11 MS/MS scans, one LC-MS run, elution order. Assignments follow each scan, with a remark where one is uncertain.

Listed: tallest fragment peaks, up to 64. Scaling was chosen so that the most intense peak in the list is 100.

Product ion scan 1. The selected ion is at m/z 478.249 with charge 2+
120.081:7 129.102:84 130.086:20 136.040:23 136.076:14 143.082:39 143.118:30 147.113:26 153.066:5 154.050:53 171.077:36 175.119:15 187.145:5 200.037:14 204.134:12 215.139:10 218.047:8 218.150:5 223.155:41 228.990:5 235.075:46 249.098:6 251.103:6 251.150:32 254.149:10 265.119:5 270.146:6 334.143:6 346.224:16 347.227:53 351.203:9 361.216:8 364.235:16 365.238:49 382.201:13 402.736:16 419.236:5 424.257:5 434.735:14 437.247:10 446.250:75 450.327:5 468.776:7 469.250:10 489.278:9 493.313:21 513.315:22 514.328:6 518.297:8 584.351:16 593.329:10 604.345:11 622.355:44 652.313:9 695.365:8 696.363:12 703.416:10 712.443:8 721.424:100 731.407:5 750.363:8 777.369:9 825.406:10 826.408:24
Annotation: 147.113 y1 +K, 204.134 y2 +G, 351.203 y3 +F, 493.313 y4 +K[Methyl], 622.355 y5 +E, 721.424 y6 +V, 361.216 y6²⁺, 434.735 y7²⁺ +M[Oxidation], 235.075 b2 +SM[Oxidation], 334.143 b3 +V, 129.102 y1-H2O, 130.086 y1-NH3, 604.345 y5-H2O, 703.416 y6-H2O, 402.736 y7-CH4SO²⁺, 171.077 b2-CH4SO, 270.146 b3-CH4SO, 446.250 parent-CH4SO²⁺, 518.297 int(VEK[Methyl]F), 120.081 imm F
Top candidate: SM[Oxidation]VEK[Methyl]FGK
Assignment confidence: 90%
Modifications: oxidation on M2 and methylation on K5
Observed mass: 954.483 Da

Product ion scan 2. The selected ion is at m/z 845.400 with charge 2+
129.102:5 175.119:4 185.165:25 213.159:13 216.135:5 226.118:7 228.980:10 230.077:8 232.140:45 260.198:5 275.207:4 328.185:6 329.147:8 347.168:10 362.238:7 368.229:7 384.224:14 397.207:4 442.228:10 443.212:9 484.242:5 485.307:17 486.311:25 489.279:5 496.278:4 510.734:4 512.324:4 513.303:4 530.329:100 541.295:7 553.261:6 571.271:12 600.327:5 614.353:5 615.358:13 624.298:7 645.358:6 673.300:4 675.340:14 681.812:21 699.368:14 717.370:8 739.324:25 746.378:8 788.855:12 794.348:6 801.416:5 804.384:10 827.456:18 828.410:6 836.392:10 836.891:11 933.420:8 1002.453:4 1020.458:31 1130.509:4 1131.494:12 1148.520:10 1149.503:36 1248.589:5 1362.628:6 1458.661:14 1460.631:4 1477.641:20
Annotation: 175.119 y1 +R, 232.140 y2 +G, 489.279 y4 +KE, 675.340 y6 +GE, 804.384 y7 +E, 933.420 y8 +E, 1020.458 y9 +S, 510.734 y9²⁺, 1149.503 y10 +Q[Deamidated], 1362.628 y12 +NV, 681.812 y12²⁺, 1477.641 y13 +D, 739.324 y13²⁺, 788.855 y14²⁺ +V, 213.159 b2 +LV, 328.185 b3 +D, 442.228 b4 +N, 541.295 b5 +V, 1458.661 b13, 1002.453 y9-H2O, 1131.494 y10-H2O, 673.300 y12-NH3²⁺, 185.165 a2, 513.303 a5, 836.392 parent-H2O²⁺, 836.891 parent-NH3²⁺, 230.077 int(DN), 329.147 int(VDN)
Top candidate: LVDNVQ[Deamidated]SEEGEKEGR
Assignment confidence: 75%
Other possibilities: LVDN[Deamidated]VQSEEGEKEGR [25%]
Observed mass: 1688.785 Da

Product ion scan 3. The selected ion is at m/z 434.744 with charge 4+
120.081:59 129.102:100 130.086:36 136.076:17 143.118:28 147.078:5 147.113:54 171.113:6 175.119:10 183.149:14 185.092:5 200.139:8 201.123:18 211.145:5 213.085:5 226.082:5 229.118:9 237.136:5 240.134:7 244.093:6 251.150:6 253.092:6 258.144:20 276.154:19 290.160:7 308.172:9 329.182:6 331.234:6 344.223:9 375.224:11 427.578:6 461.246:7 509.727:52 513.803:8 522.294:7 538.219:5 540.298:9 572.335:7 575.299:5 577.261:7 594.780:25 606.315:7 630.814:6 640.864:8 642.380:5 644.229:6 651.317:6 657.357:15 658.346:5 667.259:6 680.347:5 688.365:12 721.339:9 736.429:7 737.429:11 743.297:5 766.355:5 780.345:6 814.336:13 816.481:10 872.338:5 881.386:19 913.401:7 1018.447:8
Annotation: 147.113 y1 +K, 344.223 y6²⁺, 816.481 y7 +E, 572.335 y10²⁺ +VEV, 640.864 y11²⁺ +H, 427.578 y11³⁺, 229.118 b2 +VE, 129.102 y1-H2O, 130.086 y1-NH3, 575.299 b5-H2O, 680.347 b12-H2O²⁺, 201.123 a2, 329.182 int(EGK[Methyl])
Top candidate: VENLHVEVEGK[Methyl]EVLK
Assignment confidence: 25%
Other possibilities: VENLHVEVEGKE[Methyl]VLK [10%]
Observed mass: 1734.947 Da

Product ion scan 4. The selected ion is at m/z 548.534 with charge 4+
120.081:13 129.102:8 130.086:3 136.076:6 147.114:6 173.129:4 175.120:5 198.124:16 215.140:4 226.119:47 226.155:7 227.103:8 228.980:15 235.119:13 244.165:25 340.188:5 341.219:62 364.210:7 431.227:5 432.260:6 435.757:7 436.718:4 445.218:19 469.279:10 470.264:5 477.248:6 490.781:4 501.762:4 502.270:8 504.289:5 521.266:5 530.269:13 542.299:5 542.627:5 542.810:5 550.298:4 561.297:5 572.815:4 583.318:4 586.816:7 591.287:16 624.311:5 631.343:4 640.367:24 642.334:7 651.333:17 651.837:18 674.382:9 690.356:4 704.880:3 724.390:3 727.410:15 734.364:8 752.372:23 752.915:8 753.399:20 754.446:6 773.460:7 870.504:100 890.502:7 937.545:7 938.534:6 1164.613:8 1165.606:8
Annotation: 175.120 y1 +R, 727.410 y6, 364.210 y6²⁺, 937.545 y8 +PL, 469.279 y8²⁺, 542.810 y9²⁺ +F, 591.287 b5, 690.356 b6 +V, 445.218 b4-NH3, 120.081 imm F
Top candidate: RFSAEVGSDSAFPLPSPK[Methyl]ER
Assignment confidence: 25%
Other possibilities: RFSAEVGSDSAFPLPSPKE[Methyl]R [10%]
Observed mass: 2190.107 Da

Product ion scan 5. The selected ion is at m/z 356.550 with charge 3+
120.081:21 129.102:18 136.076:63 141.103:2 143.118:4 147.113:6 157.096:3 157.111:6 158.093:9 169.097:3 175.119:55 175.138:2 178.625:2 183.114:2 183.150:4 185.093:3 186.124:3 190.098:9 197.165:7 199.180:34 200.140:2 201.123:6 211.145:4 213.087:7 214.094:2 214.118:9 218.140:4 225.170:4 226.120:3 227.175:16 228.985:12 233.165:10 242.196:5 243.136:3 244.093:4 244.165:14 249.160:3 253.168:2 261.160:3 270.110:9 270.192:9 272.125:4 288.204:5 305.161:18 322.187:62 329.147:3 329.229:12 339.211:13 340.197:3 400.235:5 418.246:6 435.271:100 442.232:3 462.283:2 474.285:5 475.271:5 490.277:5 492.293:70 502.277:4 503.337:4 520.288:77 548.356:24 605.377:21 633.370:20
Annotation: 175.119 y1 +R, 322.187 y2 +F, 435.271 y3 +L, 218.140 y3²⁺, 548.356 y4 +L, 270.192 b2 +R[Methyl]V, 520.288 b4 +SY, 633.370 b5 +L, 158.093 y1-NH3, 305.161 y2-NH3, 418.246 y3-NH3, 253.168 b2-NH3, 339.211 b3-H2O, 340.197 b3-NH3, 502.277 b4-H2O, 242.196 a2, 329.229 a3, 492.293 a4, 605.377 a5, 199.180 int(LL-CO), 227.175 int(LL), 233.165 int(LF-CO), 261.160 int(LF), 120.081 imm F, 136.076 imm Y
Top candidate: R[Methyl]VSYLLFR
Assignment confidence: 85%
Modifications: methylation on R1
Observed mass: 1066.628 Da

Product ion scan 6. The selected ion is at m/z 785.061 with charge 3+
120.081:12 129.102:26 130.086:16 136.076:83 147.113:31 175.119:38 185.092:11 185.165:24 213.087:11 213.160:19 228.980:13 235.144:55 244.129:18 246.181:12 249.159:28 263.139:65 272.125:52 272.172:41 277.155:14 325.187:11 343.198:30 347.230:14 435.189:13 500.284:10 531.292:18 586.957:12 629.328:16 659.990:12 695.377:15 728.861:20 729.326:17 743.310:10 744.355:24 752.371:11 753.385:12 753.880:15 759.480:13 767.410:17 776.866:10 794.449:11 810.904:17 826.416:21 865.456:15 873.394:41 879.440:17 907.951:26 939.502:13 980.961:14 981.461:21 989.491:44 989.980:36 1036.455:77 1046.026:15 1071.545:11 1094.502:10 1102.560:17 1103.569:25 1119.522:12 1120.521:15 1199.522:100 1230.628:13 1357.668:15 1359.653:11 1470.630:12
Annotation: 175.119 y1 +R, 759.480 y6, 1103.569 y9 +NDD, 753.385 y13²⁺, 810.904 y14²⁺ +D, 879.440 y15²⁺ +H, 907.951 y16²⁺ +G, 989.491 y17²⁺ +Y, 659.990 y17³⁺, 1046.026 y18²⁺ +I, 263.139 b2 +VY, 980.961 y17-NH3²⁺, 1119.522 b10-H2O, 235.144 a2, 136.076 imm Y, 753.880 y13²⁺+i, 981.461 y17-NH3²⁺+i, 1120.521 b10-H2O+i
Top candidate: VYIYGHDTTSLNDDELSK[Methyl]IR
Assignment confidence: 25%
Other possibilities: VYIYGHDTTSLNDDE[Methyl]LSKIR [10%]
Observed mass: 2352.161 Da

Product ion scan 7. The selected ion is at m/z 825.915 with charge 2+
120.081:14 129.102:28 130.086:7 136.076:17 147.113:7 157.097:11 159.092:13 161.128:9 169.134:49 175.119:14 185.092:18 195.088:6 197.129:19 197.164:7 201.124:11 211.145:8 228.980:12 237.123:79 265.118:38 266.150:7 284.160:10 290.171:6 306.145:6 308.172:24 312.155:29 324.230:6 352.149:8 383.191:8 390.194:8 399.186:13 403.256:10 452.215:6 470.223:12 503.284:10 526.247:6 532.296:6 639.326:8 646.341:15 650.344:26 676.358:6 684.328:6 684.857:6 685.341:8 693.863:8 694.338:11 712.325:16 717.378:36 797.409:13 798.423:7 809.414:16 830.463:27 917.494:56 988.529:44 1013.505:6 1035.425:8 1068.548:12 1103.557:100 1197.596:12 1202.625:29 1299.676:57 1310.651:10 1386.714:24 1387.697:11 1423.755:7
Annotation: 147.113 y1 +K, 290.171 y2 +E[Methyl], 403.256 y3 +L, 532.296 y4 +E, 646.341 y5 +N, 717.378 y6 +A, 830.463 y7 +L, 917.494 y8 +S, 988.529 y9 +A, 1103.557 y10 +D, 1202.625 y11 +V, 1299.676 y12 +P, 650.344 y12²⁺, 1386.714 y13 +S, 693.863 y13²⁺, 265.118 b2 +TY, 352.149 b3 +S, 129.102 y1-H2O, 130.086 y1-NH3, 684.857 y13-H2O²⁺, 685.341 y13-NH3²⁺, 237.123 a2, 157.097 int(SP-CO), 169.134 int(PV-CO), 185.092 int(SP), 197.129 int(PV), 201.124 int(SL), 266.150 int(SPV-H2O), 284.160 int(SPV), 312.155 int(PVD), 383.191 int(PVDA), 399.186 int(SPVD), 470.223 int(PVDAS), 136.076 imm Y
Top candidate: TYSPVDASLANELE[Methyl]K
Assignment confidence: 90%
Modifications: methylation on E14
Observed mass: 1649.815 Da

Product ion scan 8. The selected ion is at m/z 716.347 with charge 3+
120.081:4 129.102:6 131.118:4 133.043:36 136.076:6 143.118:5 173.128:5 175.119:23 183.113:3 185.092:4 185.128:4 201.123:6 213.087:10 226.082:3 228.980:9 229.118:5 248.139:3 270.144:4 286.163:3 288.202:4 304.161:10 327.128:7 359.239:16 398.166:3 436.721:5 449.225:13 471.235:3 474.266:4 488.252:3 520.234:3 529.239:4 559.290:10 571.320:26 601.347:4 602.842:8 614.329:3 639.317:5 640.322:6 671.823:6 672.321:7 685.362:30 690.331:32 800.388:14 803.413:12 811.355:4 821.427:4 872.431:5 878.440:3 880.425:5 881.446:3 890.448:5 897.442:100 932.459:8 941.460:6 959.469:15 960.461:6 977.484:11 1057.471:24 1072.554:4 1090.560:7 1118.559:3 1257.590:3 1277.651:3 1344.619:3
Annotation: none
Top candidate: not identified
Observed mass: 2146.019 Da

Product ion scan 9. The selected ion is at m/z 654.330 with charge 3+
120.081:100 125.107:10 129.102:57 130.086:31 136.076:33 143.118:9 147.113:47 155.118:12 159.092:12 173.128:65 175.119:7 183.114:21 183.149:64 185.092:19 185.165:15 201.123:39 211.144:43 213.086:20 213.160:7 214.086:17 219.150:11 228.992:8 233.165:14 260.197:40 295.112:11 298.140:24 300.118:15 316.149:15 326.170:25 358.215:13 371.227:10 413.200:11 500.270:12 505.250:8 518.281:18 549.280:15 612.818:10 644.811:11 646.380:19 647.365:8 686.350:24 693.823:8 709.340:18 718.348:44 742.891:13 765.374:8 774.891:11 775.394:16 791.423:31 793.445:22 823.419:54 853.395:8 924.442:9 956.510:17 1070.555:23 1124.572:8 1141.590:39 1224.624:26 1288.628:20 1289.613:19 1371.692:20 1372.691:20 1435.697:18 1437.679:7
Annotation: none
Top candidate: unassigned
Observed mass: 1959.968 Da

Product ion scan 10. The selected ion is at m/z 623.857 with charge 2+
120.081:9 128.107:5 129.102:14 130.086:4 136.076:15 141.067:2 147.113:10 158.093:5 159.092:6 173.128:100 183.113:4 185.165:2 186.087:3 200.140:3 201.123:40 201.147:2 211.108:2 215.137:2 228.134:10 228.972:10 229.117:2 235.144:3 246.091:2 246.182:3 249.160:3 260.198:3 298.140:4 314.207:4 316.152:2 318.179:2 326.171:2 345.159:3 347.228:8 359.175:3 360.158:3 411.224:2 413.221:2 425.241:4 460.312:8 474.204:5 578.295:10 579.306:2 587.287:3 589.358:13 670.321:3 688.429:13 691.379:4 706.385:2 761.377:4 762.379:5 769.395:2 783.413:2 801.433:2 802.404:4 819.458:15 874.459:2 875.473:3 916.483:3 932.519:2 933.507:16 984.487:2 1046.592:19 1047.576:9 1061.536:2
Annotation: none
Top candidate: unknown
Observed mass: 1245.699 Da

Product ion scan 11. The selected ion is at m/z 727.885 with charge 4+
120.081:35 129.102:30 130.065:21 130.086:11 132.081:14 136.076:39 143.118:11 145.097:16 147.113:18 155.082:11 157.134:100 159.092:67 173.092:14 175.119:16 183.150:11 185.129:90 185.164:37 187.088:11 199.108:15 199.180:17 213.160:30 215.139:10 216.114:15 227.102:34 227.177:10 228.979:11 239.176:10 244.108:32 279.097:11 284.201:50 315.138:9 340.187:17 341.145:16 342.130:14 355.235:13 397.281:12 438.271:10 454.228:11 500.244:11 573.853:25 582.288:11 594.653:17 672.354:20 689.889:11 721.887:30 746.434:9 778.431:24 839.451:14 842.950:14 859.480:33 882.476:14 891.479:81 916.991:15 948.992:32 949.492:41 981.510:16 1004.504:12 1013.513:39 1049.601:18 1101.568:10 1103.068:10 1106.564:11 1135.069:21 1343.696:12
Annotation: 147.113 y1 +K, 500.244 y4 +SEH, 1101.568 y9, 1343.696 y11 +LE, 672.354 y11²⁺, 721.887 y12²⁺ +V, 778.431 y13²⁺ +I, 842.950 y14²⁺ +E, 891.479 y15²⁺ +P, 594.653 y15³⁺, 948.992 y16²⁺ +D, 1013.513 y17²⁺ +E, 1106.564 y18²⁺ +W, 1135.069 y19²⁺ +G, 185.129 b2 +AI, 284.201 b3 +V, 397.281 b4 +L, 129.102 y1-H2O, 130.086 y1-NH3, 689.889 y12-CH4SO²⁺, 746.434 y13-CH4SO²⁺, 859.480 y15-CH4SO²⁺, 882.476 y15-H2O²⁺, 916.991 y16-CH4SO²⁺, 981.510 y17-CH4SO²⁺, 1004.504 y17-H2O²⁺, 1103.068 y19-CH4SO²⁺, 157.134 a2, 145.097 int(AT-CO), 155.082 int(AT-H2O), 173.092 int(AT), 185.164 int(IV-CO), 199.108 int(PE-CO), 213.160 int(IV), 216.114 int(GW-CO), 227.102 int(PE), 244.108 int(GW), 340.187 int(PEI), 342.130 int(EDP), 159.092 imm W, 949.492 y16²⁺+i
Top candidate: AIVLATAGWEDPEIVLEAQK[Methyl]M[Oxidation]ISEHK
Assignment confidence: 80%
Observed mass: 2907.511 Da

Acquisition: Conditions of this sample: organism: Metallosphaera javensis; material: whole cells; treatment: none (host monoculture). Protease: trypsin. Fragmentation: HCD; instrument: Orbitrap Exploris 480.